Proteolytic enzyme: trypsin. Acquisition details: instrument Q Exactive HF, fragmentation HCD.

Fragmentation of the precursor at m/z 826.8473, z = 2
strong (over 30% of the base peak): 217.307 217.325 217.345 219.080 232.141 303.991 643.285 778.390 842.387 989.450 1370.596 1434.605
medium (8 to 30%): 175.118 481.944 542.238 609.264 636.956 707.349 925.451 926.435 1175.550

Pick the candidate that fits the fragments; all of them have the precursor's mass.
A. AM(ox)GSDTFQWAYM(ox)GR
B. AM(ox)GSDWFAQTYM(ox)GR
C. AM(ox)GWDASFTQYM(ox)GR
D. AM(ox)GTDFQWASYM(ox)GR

Best fit: B
How many b and y ions does each candidate match? 6 for A, 8 for B, 5 for C and 5 for D.

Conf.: 99%
Fragment assignments:
175.12,y1
219.08,b2
232.14,y2
542.24,y4
643.29,y5
707.35,y6-CH4SO
842.39,y7
925.45,y8-CH4SO
989.45,y8
1434.61,y12